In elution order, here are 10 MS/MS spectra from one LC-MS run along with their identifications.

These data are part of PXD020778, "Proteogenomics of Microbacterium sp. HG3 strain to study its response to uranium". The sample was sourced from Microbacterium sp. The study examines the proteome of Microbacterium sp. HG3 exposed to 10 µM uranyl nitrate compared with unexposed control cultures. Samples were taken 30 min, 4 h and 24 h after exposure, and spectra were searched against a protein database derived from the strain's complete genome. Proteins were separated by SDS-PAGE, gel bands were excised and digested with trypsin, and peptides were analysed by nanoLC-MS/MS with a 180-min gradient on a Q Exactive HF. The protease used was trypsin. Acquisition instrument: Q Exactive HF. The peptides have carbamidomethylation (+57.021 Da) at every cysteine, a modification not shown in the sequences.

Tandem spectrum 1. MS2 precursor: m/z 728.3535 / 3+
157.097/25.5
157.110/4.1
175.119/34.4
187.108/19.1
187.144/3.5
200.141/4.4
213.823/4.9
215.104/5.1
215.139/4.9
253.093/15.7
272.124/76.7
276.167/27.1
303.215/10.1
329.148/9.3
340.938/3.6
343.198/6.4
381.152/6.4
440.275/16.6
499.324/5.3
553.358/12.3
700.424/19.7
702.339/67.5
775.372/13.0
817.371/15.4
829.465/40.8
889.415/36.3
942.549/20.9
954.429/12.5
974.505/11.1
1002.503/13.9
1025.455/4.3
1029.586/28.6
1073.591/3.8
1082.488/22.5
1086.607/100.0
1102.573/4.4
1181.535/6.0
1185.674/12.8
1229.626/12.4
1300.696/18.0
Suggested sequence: RPTSAFDNIVGAHDPAEETR [near certain, 99%]
Formula: C92H143N29O33 | Precursor error: -0.7 ppm | Bonds covered: 10 of 19
Fragment assignments:
| m/z | ion |
|---|---|
| 157.11 | y1-H2O |
| 175.12 | y1 |
| 276.17 | y2 |
| 381.15 | GAHD internal |
| 702.34 | y6 |
| 775.37 | b7 |
| 817.37 | y7 |
| 889.42 | b8 |
| 954.43 | y8 |
| 974.51 | a9 |
| 1002.50 | b9 |
| 1025.46 | y9 |
| 1082.49 | y10 |
| 1181.54 | y11 |
| 1229.63 | b12 |

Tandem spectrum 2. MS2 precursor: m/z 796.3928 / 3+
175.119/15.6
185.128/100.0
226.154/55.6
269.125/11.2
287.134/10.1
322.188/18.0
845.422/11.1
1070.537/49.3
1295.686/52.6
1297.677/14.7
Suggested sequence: IAAGGTIDYDDPKPQGHSIEFR [very likely, 90%]
Formula: C105H159N29O35 | Precursor error: +0.5 ppm | Bonds covered: 6 of 21
Fragment assignments:
| m/z | ion |
|---|---|
| 175.12 | y1 |
| 185.13 | b2 |
| 226.15 | PK internal |
| 287.13 | AGGT internal |
| 322.19 | y2 |
| 845.42 | y7 |
| 1070.54 | y9 |
| 1295.69 | y11 |

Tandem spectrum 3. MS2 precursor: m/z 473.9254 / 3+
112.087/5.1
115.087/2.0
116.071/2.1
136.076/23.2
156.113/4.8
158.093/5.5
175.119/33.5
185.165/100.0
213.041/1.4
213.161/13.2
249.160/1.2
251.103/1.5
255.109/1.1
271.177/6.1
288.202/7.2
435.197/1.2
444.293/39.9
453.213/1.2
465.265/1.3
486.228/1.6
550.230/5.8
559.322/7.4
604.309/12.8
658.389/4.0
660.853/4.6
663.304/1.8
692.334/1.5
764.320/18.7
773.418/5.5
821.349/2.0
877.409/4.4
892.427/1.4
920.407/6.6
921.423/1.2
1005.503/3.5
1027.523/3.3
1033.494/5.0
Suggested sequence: VIYDRDVDGVLR [near certain, 99%]
Formula: C62H102N18O20 | Precursor error: +1.8 ppm | Bonds covered: 10 of 11
Fragment assignments:
| m/z | ion |
|---|---|
| 112.09 | immonium R-NH3 |
| 136.08 | immonium Y |
| 158.09 | y1-NH3 |
| 175.12 | y1 |
| 185.17 | a2 |
| 213.16 | b2 |
| 271.18 | y2-NH3 |
| 288.20 | y2 |
| 435.20 | YDR internal |
| 444.29 | y4 |
| 465.27 | y8++ |
| 550.23 | YDRD internal |
| 559.32 | y5 |
| 604.31 | y10++ |
| 658.39 | y6 |
| 660.85 | y11++ |
| 773.42 | y7 |
| 1005.50 | a9 |
| 1027.52 | y9-NH3 |
| 1033.49 | b9 |

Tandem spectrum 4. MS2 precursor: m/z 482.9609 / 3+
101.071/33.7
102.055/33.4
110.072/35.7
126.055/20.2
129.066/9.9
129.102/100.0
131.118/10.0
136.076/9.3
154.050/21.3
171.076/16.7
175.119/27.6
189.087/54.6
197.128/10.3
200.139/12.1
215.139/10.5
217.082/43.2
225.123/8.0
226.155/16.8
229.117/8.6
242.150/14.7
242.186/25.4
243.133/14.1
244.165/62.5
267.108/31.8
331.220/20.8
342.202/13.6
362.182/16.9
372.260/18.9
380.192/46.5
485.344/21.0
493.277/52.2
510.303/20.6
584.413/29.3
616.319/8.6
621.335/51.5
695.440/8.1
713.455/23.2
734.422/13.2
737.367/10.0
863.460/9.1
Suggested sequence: HEILQLEVLKPK [near certain, 99%]
Formula: C67H115N17O18 | Precursor error: +0.2 ppm | Bonds covered: 9 of 11 | Source protein: Fe-S cluster assembly ATPase SufC (sufC, A0ACD4BAN6)
Fragment assignments:
| m/z | ion |
|---|---|
| 101.07 | immonium Q |
| 102.06 | immonium E |
| 110.07 | immonium H |
| 129.10 | y1-H2O |
| 215.14 | EI-CO internal |
| 225.12 | EI-H2O internal |
| 226.16 | y2-H2O |
| 229.12 | EV internal |
| 242.15 | LQ internal |
| 242.19 | LK internal |
| 243.13 | EI internal |
| 244.17 | y2 |
| 267.11 | b2 |
| 342.20 | LEV internal |
| 362.18 | b3-H2O |
| 372.26 | y3 |
| 380.19 | b3 |
| 485.34 | y4 |
| 493.28 | b4 |
| 584.41 | y5 |
| 621.34 | b5 |
| 695.44 | y6-H2O |
| 713.46 | y6 |
| 734.42 | b6 |
| 863.46 | b7 |

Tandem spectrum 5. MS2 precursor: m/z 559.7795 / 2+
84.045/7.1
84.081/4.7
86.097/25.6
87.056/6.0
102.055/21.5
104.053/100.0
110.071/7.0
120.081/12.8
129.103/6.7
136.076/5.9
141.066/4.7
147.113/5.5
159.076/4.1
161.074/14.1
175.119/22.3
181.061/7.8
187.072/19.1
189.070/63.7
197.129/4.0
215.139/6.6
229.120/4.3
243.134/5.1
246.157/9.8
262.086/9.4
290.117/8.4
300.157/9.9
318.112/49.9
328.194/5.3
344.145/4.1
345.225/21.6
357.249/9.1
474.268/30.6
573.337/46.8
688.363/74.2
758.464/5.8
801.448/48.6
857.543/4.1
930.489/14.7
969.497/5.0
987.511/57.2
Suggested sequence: MGELDVEVAR [near certain, 99%]
Formula: C46H79N13O17S | Precursor error: +0.6 ppm | Bonds covered: 9 of 9
Fragment assignments:
| m/z | ion |
|---|---|
| 84.05 | immonium E-H2O |
| 86.10 | immonium L/I |
| 102.06 | immonium E |
| 104.05 | immonium M |
| 159.08 | GE-CO internal |
| 161.07 | a2 |
| 175.12 | y1 |
| 187.07 | GE internal |
| 189.07 | b2 |
| 215.14 | EL-CO internal |
| 229.12 | LD internal |
| 243.13 | EL internal |
| 246.16 | y2 |
| 290.12 | a3 |
| 300.16 | GEL internal |
| 318.11 | b3 |
| 344.15 | DVE internal |
| 345.23 | y3 |
| 474.27 | y4 |
| 573.34 | y5 |
| 688.36 | y6 |
| 801.45 | y7 |
| 930.49 | y8 |
| 969.50 | y9-H2O |
| 987.51 | y9 |

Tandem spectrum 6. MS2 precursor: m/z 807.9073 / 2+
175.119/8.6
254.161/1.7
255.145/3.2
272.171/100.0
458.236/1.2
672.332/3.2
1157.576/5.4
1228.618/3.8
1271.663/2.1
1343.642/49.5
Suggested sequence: DATRLDVLASDADPR [very likely, 90%]
Formula: C66H111N21O26 | Precursor error: -0.5 ppm | Bonds covered: 5 of 14
Fragment assignments:
| m/z | ion |
|---|---|
| 175.12 | y1 |
| 254.16 | y2-H2O |
| 255.15 | y2-NH3 |
| 272.17 | y2 |
| 458.24 | y4 |
| 672.33 | b6 |
| 1157.58 | b11 |
| 1228.62 | b12 |
| 1343.64 | b13 |

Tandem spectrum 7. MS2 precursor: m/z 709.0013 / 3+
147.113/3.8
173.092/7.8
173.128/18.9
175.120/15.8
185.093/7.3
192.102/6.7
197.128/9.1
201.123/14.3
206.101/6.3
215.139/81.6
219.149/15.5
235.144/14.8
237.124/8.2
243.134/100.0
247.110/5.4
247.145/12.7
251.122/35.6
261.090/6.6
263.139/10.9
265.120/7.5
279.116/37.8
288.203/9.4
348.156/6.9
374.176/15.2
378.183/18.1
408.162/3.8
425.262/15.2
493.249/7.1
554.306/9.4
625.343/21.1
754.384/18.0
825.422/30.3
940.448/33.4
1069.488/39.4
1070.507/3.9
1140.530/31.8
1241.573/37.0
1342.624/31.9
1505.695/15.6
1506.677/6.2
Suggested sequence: LEMFVYTTAEDAEAEHLR [near certain, 99%]
Formula: C93H141N23O32S | Precursor error: -0.6 ppm | Bonds covered: 15 of 17
Fragment assignments:
| m/z | ion |
|---|---|
| 173.09 | TA internal |
| 175.12 | y1 |
| 215.14 | a2 |
| 219.15 | FV-CO internal |
| 235.14 | VY-CO internal |
| 237.12 | YT-CO internal |
| 243.13 | b2 |
| 247.11 | YT-H2O internal |
| 247.15 | FV internal |
| 251.12 | MF-CO internal |
| 261.09 | EM internal |
| 263.14 | VY internal |
| 265.12 | YT internal |
| 279.12 | MF internal |
| 288.20 | y2 |
| 374.18 | b3 |
| 378.18 | MFV internal |
| 408.16 | EMF internal |
| 425.26 | y3 |
| 554.31 | y4 |
| 625.34 | y5 |
| 754.38 | y6 |
| 825.42 | y7 |
| 940.45 | y8 |
| 1069.49 | y9 |
| 1140.53 | y10 |
| 1241.57 | y11 |
| 1342.62 | y12 |
| 1505.70 | y13 |

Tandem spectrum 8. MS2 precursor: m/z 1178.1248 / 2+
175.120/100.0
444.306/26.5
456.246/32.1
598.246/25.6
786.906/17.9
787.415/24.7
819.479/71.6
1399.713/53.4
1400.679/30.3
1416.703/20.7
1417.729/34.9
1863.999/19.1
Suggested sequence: IENVVIDGVPAGGEADFVELRR [very likely, 90%]
Formula: C103H167N29O34 | Precursor error: +5.1 ppm | Bonds covered: 6 of 21 | Source protein: Serine--tRNA ligase (serS, A0AAD3X2E1)
Fragment assignments:
| m/z | ion |
|---|---|
| 175.12 | y1 |
| 444.31 | y3 |
| 456.25 | b4 |
| 786.91 | y15++ |
| 787.42 | y15++ isotope |
| 819.48 | y6 |
| 1399.71 | y13-NH3 |
| 1416.70 | y13 |

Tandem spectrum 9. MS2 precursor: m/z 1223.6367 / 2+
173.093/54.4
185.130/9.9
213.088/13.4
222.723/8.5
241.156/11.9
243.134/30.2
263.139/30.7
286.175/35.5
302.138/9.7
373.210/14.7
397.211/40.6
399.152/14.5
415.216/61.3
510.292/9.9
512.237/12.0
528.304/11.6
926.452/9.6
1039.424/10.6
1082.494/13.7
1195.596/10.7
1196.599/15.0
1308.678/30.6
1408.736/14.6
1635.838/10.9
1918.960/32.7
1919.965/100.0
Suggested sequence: TAIELPDADLVLLNDDDLTYVK [very likely, 90%]
Formula: C109H176N24O39 | Precursor error: +2.5 ppm | Bonds covered: 10 of 21
Fragment assignments:
| m/z | ion |
|---|---|
| 173.09 | b2 |
| 185.13 | AI internal |
| 213.09 | PD internal |
| 243.13 | IE internal |
| 263.14 | YV internal |
| 286.18 | b3 |
| 397.21 | b4-H2O |
| 399.15 | PDAD internal |
| 415.22 | b4 |
| 510.29 | y4 |
| 512.24 | PDADL internal |
| 528.30 | b5 |
| 926.45 | b9 |
| 1082.49 | y9 |
| 1195.60 | y10 |
| 1196.60 | y10 isotope |
| 1308.68 | y11 |
| 1635.84 | y14 |
| 1918.96 | y17 |
| 1919.97 | b18-NH3 |

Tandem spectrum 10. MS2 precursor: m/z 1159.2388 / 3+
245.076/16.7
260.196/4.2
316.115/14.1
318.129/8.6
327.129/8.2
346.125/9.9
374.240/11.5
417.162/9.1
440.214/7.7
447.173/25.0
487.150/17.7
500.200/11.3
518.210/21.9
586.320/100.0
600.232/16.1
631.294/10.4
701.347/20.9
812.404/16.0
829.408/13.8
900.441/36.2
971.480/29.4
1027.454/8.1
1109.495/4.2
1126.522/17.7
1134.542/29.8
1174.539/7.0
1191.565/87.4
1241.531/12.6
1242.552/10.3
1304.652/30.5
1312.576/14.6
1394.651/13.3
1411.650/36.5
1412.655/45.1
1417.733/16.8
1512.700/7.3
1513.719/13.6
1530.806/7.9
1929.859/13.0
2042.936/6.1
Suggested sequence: CVEDLKNGQVDAVTTDEAILIGYAAQDPDNLK [very likely, 90%]
Formula: C148H239N39O55S | Precursor error: +3.5 ppm | Bonds covered: 12 of 31
Fragment assignments:
| m/z | ion |
|---|---|
| 245.08 | ED internal |
| 260.20 | y2 |
| 316.12 | DEA internal |
| 318.13 | TTD internal |
| 327.13 | PDN internal |
| 346.13 | TDE internal |
| 374.24 | y3 |
| 417.16 | TDEA internal |
| 440.21 | PDNL internal |
| 447.17 | TTDE internal |
| 586.32 | y5 |
| 701.35 | y6 |
| 829.41 | y7 |
| 900.44 | y8 |
| 971.48 | y9 |
| 1027.45 | b9-NH3 |
| 1126.52 | b10-NH3 |
| 1134.54 | y10 |
| 1174.54 | y11-NH3 |
| 1191.57 | y11 |
| 1304.65 | y12 |
| 1312.58 | b12-NH3 |
| 1411.65 | b13-NH3 |
| 1412.66 | b13-NH3 isotope |
| 1417.73 | y13 |
| 1512.70 | b14-NH3 |
| 1530.81 | y14 |